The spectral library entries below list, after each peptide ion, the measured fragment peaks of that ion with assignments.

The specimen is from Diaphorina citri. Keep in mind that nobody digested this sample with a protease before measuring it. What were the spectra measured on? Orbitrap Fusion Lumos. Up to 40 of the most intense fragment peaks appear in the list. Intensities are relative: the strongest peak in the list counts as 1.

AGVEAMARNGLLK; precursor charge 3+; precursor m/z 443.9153
	101.071(0.14) a2
	102.055(0.12) immonium E
	120.081(0.14)
	129.066(0.22) b2
	129.102(0.91) y1-H2O
	130.086(0.30) y1-NH3
	136.076(0.10)
	147.113(0.53) y1
	157.097(0.20) GV internal
	183.149(0.18)
	201.123(0.25) VE-CO internal
	211.144(0.42)
	213.137(0.14)
	225.123(0.13)
	229.117(0.13) VE internal
	242.149(0.58)
	260.196(0.32) y2
	295.165(0.18)
	324.227(0.10)
	330.202(0.25)
	376.211(0.10)
	451.765(0.13) y8²⁺
	487.284(0.56) y9²⁺
	542.800(0.27) y10-H2O²⁺
	551.805(1.00) y10²⁺
	601.344(0.23) y11²⁺
	629.850(0.53) y12²⁺
	714.371(0.15)
	771.485(0.21) y7
	815.418(0.11)
	827.457(0.13)
	843.414(0.30)
	902.524(0.21) y8
	928.500(0.11)
	956.501(0.25)
	973.560(0.26) y9
	999.504(0.18)
	1084.591(0.11) y10-H2O
	1102.601(0.16) y10
	1112.587(0.13)
Chance of being right: 0.99

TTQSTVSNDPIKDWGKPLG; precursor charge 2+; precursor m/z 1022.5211
	101.071(0.22) immonium Q
	126.055(0.23)
	129.102(0.60)
	138.055(0.12)
	144.066(0.11)
	183.150(0.27) PI-CO internal
	185.093(0.13) b2-H2O
	186.076(0.21)
	186.124(0.26) GK internal
	204.087(0.22)
	211.144(0.39) PI internal
	286.176(1.00) y3
	299.136(0.11)
	313.150(0.17) b3-H2O
	331.161(0.11) b3
	372.205(0.11) WGK internal
	414.272(0.11) y4
	471.292(0.14) y5
	483.220(0.18)
	501.234(0.19) b5-H2O
	582.286(0.16)
	600.300(0.20) b6-H2O
	615.327(0.20)
	657.376(0.18) y6
	697.370(0.11) PIKDWG internal
	770.371(0.12)
	772.407(0.13) y7
	825.464(0.45)
	900.504(0.13) y8
	1006.556(0.14)
	1014.011(0.16) parent-NH3²⁺
	1110.633(0.40) y10
	1141.569(0.24)
	1241.666(0.11)
	1387.665(0.19) b13
	1426.740(0.20) y13
	1427.733(0.28) y13 iso1
	1526.811(0.11)
	1758.855(0.13) b16
	1759.870(0.17) b16 iso1
Chance of being right: 0.99